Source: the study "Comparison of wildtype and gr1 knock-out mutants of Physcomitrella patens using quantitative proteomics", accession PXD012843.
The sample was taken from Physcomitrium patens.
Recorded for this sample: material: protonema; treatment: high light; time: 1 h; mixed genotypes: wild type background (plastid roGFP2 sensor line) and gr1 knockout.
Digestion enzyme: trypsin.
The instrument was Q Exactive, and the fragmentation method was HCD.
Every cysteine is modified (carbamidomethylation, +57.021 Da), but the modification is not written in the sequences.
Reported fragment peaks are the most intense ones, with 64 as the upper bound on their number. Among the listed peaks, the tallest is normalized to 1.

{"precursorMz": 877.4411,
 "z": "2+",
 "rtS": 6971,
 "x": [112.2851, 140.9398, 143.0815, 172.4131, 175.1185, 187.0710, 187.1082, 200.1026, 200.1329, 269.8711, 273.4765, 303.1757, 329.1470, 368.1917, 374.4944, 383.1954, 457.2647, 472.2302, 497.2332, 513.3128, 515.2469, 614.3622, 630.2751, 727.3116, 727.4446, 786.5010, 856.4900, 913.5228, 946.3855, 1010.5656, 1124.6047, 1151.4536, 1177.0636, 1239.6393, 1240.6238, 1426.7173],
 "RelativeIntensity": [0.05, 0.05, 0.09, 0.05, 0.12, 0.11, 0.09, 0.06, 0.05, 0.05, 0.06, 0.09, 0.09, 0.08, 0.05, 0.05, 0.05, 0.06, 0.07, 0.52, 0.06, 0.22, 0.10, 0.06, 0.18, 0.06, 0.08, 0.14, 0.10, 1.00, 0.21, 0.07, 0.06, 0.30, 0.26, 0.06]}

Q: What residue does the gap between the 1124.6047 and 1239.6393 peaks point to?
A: Difference 115.0346, in line with aspartate (D) (residue mass 115.0269).

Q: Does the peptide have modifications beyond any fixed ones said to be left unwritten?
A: No modifications to list.

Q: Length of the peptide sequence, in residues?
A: It contains 17 residues.

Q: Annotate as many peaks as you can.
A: 175.1185: y1+, 303.1757: y2+, 513.3128: y4+, 614.3622: y5+, 727.4446: y6+, 856.4900: y7+, 913.5228: y8+, 457.2647: y8++, 1010.5656: y9+, 1124.6047: y10+, 1239.6393: y11+, 143.0815: b2+, 200.1026: b3+, 329.1470: b4+, 515.2469: b6+, 630.2751: b7+, 497.2332: b6-H2O+, 187.0710: internal GE, 187.1082: internal SV

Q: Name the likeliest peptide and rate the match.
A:
1. AAGESVDNPGELTPLQR (secure)

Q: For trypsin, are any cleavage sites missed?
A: No missed cleavages.

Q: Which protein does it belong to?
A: Rhodanese domain-containing protein (LOC112282921, A0A7I4DPW0), residues 193 to 209.

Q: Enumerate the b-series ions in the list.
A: b2, b3, b4, b6 and b7.